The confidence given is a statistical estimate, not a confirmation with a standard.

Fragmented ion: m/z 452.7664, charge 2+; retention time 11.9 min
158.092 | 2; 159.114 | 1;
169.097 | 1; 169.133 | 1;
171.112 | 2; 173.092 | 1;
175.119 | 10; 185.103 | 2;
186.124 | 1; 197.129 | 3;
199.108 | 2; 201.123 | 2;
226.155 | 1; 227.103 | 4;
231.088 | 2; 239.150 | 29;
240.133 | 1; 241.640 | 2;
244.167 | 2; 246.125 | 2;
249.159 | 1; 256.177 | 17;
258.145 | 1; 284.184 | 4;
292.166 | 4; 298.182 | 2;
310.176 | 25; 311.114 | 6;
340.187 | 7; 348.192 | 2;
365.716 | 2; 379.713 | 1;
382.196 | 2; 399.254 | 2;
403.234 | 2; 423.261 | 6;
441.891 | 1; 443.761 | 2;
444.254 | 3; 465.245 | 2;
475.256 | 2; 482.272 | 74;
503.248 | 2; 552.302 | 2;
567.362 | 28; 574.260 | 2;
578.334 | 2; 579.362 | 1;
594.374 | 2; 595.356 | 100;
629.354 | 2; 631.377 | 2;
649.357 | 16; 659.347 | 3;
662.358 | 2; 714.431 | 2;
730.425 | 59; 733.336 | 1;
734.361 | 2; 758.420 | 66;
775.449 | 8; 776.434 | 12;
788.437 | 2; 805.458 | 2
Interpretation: VRPELYK (near certain)
Modifications: none
Formula: C42H69N11O11
Mass error: +0.5 ppm
Intensity explained: 82%
Backbone bonds with an ion: 6 of 6
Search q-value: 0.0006
Stretches of unproven order: none
Fragment assignments: 199.108 -> int. PE-CO, 227.103 -> int. PE, 239.150 -> b2-NH3, 241.640 -> b4++, 256.177 -> b2, 292.166 -> y2-H2O, 298.182 -> b5++, 310.176 -> y2, 340.187 -> int. PEL, 379.713 -> b6++, 403.234 -> y6++, 423.261 -> y3, 443.761 -> parent-H2O++, 444.254 -> parent-NH3++, 465.245 -> b4-NH3, 482.272 -> b4, 503.248 -> int. PELY, 552.302 -> y4, 567.362 -> a5, 578.334 -> b5-NH3, 595.356 -> b5, 649.357 -> y5, 730.425 -> a6, 758.420 -> b6, 788.437 -> y6-NH3, 805.458 -> y6

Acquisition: The origin of the sample is Nicotiana benthamiana. Conditions of this sample: material: leaf; treatment: vehicle (DMSO). Protease for the digest: trypsin. Mass spectrometer: Q Exactive. Fragmentation method: HCD.